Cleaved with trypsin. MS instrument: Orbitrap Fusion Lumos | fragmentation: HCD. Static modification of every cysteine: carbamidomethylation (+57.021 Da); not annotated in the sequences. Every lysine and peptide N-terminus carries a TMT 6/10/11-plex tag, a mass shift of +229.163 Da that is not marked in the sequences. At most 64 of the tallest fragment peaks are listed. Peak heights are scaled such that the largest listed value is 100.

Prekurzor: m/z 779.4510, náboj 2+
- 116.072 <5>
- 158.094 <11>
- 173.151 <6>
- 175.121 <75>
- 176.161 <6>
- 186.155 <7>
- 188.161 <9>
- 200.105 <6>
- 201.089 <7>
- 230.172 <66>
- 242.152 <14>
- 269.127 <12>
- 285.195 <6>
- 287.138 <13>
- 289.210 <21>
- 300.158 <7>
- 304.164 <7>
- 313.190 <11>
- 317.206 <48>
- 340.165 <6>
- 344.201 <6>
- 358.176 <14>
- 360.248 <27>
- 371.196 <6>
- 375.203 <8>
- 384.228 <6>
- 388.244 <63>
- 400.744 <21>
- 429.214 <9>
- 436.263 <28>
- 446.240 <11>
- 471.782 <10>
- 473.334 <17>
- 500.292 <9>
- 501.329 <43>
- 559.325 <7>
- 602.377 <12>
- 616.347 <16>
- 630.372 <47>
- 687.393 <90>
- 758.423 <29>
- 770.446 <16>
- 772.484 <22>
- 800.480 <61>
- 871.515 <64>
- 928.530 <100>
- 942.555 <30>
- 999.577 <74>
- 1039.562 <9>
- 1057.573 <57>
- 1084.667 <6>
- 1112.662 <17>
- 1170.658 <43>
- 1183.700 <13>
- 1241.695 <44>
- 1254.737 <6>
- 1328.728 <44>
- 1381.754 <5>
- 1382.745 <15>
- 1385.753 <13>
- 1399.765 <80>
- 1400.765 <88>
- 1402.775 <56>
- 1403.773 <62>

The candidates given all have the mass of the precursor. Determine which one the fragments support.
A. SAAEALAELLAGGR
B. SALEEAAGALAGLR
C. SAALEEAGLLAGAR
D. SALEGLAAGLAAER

D = SALEGLAAGLAAER. b and y ions matched to peaks: 5 for A, 9 for B, 5 for C and 23 for D.

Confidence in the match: 0.99
What each peak is:
mz,ion
175.121,y1
304.164,y2
375.203,y3
446.240,y4
559.325,y5
616.347,y6
758.423,y8
928.530,y10
1057.573,y11
1170.658,y12
1241.695,y13
317.206,b1
388.244,b2
501.329,b3
630.372,b4
687.393,b5
800.480,b6
871.515,b7
942.555,b8
999.577,b9
1112.662,b10
1183.700,b11
1254.737,b12
158.094,y1-NH3
287.138,y2-NH3
358.176,y3-NH3
429.214,y4-NH3
1039.562,y11-H2O
289.210,a1
360.248,a2
473.334,a3
602.377,a4
772.484,a6
1084.667,a10
770.446,precursor-H2O^2
200.105,AAG internal
201.089,AE internal
242.152,GLA internal
300.158,LEG internal
313.190,GLAA internal
371.196,ALEG internal
230.172,whole tag